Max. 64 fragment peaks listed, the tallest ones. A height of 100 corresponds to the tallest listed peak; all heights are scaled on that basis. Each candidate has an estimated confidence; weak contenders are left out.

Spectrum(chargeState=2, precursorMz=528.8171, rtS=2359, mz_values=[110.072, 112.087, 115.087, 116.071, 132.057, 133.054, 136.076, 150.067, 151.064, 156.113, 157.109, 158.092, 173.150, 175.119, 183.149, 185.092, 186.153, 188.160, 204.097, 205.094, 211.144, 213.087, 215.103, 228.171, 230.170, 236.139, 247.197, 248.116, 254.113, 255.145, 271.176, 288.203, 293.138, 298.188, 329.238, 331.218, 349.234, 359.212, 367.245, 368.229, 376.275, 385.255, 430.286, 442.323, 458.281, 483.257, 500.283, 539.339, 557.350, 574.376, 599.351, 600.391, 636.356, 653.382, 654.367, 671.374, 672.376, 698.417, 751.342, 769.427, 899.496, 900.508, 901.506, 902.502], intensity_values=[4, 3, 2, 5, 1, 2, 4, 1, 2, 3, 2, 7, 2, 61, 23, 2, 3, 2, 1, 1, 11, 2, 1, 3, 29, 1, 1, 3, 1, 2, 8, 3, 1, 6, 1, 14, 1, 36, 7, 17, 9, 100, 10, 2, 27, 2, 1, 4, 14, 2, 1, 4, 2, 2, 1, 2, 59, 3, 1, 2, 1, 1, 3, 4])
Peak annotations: 112.09: R-NH3 immonium, 157.11: y1-H2O, 158.09: y1-NH3, 175.12: y1, 183.15: internal PI-CO, 185.09: internal DP-CO, 211.14: internal PI, 213.09: internal DP, 215.10: internal VD, 230.17: intact tag, 271.18: y2-NH3, 288.20: y2, 331.22: a1, 359.21: b1, 367.25: y3-H2O, 368.23: y3-NH3, 385.26: y3, 430.29: a2, 458.28: b2, 483.26: y4-NH3, 500.28: y4, 539.34: b3-H2O, 557.35: b3, 599.35: y5, 654.37: b4-H2O, 672.38: b4, 698.42: y6, 769.43: b5
Putative IDs:
1. [TMT6plex]-EVVDPIR - 0.99
Modifications: a TMT 6/10/11-plex tag on the N-terminus
Formula: C44[13C]4H82N11[15N]O14
Theoretical neutral mass: 1055.6178 Da
Precursor mass error: +1.7 ppm
Matched intensity: 84%
Bond coverage: 6 of 6
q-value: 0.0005
Protein: Fe2OG dioxygenase domain-containing protein (KIW84_072556, A0A9D4VLA9)
Organism: Pisum sativum
Precursor neutral mass: 1055.620 Da
Order taken from the database: none

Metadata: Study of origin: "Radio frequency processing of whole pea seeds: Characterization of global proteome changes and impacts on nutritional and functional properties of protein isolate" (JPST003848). Organism(s): Lathyrus oleraceus subsp. oleraceus. Sample details: material: seed protein isolate. Enzymatic digestion was performed using trypsin. The spectra come from Q Exactive, and fragmentation was by HCD.